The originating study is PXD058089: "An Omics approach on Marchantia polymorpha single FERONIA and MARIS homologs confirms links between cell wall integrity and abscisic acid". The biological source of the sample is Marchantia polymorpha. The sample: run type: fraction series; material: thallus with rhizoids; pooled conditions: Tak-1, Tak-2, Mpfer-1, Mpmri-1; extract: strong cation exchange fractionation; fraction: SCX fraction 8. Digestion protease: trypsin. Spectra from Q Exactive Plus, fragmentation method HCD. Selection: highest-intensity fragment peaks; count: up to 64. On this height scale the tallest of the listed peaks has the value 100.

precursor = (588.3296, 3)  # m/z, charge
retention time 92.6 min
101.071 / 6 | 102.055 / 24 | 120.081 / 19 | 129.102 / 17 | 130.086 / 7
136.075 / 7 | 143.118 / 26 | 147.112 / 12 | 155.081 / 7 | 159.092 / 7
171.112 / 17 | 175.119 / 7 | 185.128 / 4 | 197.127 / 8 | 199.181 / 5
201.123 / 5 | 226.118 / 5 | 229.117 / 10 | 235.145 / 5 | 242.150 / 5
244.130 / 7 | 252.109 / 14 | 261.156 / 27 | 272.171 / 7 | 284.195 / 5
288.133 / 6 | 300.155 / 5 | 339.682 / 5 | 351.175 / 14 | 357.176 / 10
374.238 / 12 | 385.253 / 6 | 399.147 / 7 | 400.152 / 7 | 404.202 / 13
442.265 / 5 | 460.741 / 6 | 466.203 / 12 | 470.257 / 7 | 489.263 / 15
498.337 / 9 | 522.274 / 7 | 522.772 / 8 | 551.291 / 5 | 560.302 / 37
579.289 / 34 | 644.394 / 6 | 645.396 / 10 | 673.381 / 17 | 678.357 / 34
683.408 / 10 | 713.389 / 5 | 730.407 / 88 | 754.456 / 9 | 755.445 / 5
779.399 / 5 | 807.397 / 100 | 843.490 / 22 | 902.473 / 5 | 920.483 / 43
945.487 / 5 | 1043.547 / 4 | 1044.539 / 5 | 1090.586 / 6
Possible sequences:
  NHVDLVELLGIADLNK, 99%
Formula: C78H131N21O25 | Calculated monoisotopic mass: 1761.9625 Da | Error: +2.5 ppm | Explained intensity: 77% | Bonds covered: 14 of 15 | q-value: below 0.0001 | From protein: serine--tRNA ligase (AXG93_1842s1150, A0A176WFL7) | Residues: 143-158 | Species: Marchantia polymorpha | Stretches of unproven order: N1-H2
What each peak is: b7 = 807.397 | y7 = 730.407 | b8 = 920.483 | y5 = 560.302 | b6 = 678.357 | b5 = 579.289 | y2 = 261.156 | LG-CO internal = 143.118 | E immonium = 102.055 | y8 = 843.490 | LG internal = 171.112 | y1-H2O = 129.102 | y6 = 673.381 | y4 = 489.263 | b2 = 252.109 | b3 = 351.175 | b7++ = 404.202 | y1 = 147.112 | y3 = 374.238 | b4 = 466.203 | GIAD internal = 357.176 | DL internal = 229.117 | y2-NH3 = 244.130 | y1-NH3 = 130.086 | b10 = 1090.586 | b8++ = 460.741 | b6++ = 339.682 | GIA internal = 242.150 | DL-CO internal = 201.123 | a7 = 779.399 | IAD internal = 300.155 | y7-NH3 = 713.389 | LLG internal = 284.195 | b8-H2O = 902.473 | a5 = 551.291 | IA internal = 185.128